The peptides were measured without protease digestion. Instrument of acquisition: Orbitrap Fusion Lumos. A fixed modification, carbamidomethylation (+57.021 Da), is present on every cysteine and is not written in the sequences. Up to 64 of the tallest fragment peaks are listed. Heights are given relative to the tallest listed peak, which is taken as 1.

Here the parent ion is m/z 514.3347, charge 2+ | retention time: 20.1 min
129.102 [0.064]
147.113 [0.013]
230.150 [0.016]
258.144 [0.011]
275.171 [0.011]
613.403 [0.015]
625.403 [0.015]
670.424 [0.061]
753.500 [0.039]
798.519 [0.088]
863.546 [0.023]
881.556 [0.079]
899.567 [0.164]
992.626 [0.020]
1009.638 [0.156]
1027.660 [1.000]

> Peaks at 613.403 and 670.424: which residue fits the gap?
The spacing of 57.021 matches glycine (G), whose residue mass is 57.021.

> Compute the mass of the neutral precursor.
The m/z less the proton mass (1.00728), all multiplied by 2, is 1026.655 Da.

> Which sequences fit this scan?
- KTKGPLKQK, probability 99%

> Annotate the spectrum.
129.102: y(1)-H2O | 147.113: y(1) | 230.150: b(2) | 258.144: y(2)-NH3 | 275.171: y(2) | 613.403: y(5) | 625.403: b(6) | 670.424: y(6) | 753.500: b(7) | 798.519: y(7) | 863.546: b(8)-H2O | 881.556: b(8) | 899.567: y(8) | 1027.660: parent

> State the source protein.
Securin (PTTG1, O95997), residues 76 to 84.

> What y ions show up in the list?
y1, y2, y5, y6, y7 and y8.

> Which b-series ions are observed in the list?
b2, b6, b7 and b8.